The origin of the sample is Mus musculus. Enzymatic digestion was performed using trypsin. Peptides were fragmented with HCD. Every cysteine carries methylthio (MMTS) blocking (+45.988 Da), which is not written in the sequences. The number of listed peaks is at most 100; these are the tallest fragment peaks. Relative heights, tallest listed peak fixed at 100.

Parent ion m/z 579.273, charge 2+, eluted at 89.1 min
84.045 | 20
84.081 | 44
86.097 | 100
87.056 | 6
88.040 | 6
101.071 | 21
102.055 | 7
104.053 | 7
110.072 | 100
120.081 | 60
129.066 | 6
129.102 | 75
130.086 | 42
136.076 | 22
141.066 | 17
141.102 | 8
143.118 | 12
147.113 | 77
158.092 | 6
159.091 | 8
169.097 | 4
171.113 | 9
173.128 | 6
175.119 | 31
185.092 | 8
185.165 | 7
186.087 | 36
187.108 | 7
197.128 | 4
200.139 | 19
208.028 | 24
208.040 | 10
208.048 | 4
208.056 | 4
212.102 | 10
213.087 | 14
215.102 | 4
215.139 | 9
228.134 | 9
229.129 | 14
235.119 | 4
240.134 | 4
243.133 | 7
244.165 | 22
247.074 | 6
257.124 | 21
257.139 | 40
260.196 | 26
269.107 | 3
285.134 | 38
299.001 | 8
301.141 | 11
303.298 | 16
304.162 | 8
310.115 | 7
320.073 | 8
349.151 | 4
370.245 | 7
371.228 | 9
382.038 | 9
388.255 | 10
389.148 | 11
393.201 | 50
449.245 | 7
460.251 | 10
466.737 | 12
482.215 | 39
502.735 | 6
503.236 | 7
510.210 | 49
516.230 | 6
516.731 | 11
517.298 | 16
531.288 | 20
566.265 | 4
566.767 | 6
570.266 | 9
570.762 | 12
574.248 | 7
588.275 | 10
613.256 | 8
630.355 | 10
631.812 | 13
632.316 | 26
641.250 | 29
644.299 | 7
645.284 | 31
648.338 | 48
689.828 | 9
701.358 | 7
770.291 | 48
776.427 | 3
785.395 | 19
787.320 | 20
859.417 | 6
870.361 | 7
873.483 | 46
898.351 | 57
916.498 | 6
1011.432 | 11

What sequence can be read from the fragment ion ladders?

A precursor at m/z 579.273 with charge 2+ means a neutral mass of 1156.531 Da.

From the C-terminus, the y series, with water plus one proton (19.018) as its origin:
y1 147.113: +128.095 = K
y2 260.196: +113.083 = L/I
y3 388.255: +128.059 = Q
y4 517.298: +129.043 = E
y5 648.338: +131.040 = M
y6 785.395: +137.057 = H
Whole peptide (MH+) minus the last y ion: 372.14 = maybe W + W

The b series is read from the N-terminus and starts from a proton (1.007):
b(n) 510.210: +509.203 = a gap, not read here
b(n) 641.250: +131.040 = M
b(n) 770.291: +129.041 = E
b(n) 898.351: +128.060 = Q
b(n) 1011.432: +113.081 = L/I
MH+ - H2O - last b ion: 128.10 = K

What the steps support is [gap 372.14]HMEQLK; they leave the rest open. Any L could be I.

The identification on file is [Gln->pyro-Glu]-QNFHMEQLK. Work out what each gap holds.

372.14: [Gln->pyro-Glu]-QNF, 372.143 by calculation
The peptide's calculated mass is 1156.534 Da.

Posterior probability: 99%
Assigned peaks: a1 = 84.045; immonium K-NH3 = 84.081; immonium L/I = 86.097; immonium N = 87.056; immonium Q = 101.071; immonium E = 102.055; immonium M = 104.053; immonium H = 110.072; immonium F = 120.081; y1-H2O = 129.102; y1-NH3 = 130.086; y1 = 147.113; FH-CO internal = 257.139; y2 = 260.196; HM internal = 269.107; FH internal = 285.134; y3-H2O = 370.245; y3-NH3 = 371.228; y3 = 388.255; MEQ internal = 389.148; y6++ = 393.201; y7++ = 466.737; a4 = 482.215; b4 = 510.210; y4 = 517.298; prec-H2O++ = 570.266; prec-NH3++ = 570.762; a5 = 613.256; b5 = 641.250; y5 = 648.338; b6 = 770.291; y6 = 785.395; a7 = 870.361; b7 = 898.351; b8 = 1011.432